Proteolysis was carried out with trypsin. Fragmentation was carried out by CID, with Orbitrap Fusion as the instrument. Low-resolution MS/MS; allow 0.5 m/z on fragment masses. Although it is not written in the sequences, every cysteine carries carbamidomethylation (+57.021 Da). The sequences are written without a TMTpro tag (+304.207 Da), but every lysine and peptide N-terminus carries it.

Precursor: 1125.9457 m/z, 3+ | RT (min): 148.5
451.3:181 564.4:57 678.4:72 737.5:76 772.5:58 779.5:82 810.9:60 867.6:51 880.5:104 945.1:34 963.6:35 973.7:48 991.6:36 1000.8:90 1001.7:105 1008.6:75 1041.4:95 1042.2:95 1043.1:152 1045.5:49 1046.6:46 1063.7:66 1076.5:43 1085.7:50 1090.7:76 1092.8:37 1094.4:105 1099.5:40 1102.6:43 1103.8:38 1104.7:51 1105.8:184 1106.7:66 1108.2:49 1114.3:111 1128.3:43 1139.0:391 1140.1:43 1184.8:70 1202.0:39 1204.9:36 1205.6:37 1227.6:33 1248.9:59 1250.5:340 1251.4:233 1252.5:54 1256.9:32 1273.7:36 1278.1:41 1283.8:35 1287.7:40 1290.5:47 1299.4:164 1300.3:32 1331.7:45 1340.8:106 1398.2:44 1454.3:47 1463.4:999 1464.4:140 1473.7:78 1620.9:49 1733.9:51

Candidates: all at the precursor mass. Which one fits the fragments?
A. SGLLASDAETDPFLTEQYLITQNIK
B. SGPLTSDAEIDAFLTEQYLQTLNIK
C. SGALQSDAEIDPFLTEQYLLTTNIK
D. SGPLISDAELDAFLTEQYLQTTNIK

Which one? D, SGPLISDAELDAFLTEQYLQTTNIK. b and y ions that find a matching peak: 6 for A, 4 for B, 9 for C and 14 for D.

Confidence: near certain
Marked peaks: 451.3 -> y_1 | 564.4 -> y_2 | 678.4 -> y_3 | 737.5 -> b_12²⁺ | 772.5 -> b_5 | 779.5 -> y_4 | 810.9 -> b_13²⁺ | 867.6 -> b_14²⁺ | 880.5 -> y_5 | 973.7 -> b_16-H2O²⁺ | 991.6 -> y_6-NH3 | 1008.6 -> y_6 | 1104.7 -> y_7-NH3 | 1128.3 -> b_18²⁺ | 1184.8 -> b_19²⁺ | 1248.9 -> b_20²⁺ | 1250.5 -> y_19-H2O²⁺ or y_19-NH3²⁺ | 1287.7 -> b_10 | 1299.4 -> b_21²⁺ | 1340.8 -> b_22-H2O²⁺ | 1454.3 -> b_24-H2O²⁺ | 1463.4 -> b_24²⁺ | 1473.7 -> b_12 | 1620.9 -> b_13 | 1733.9 -> b_14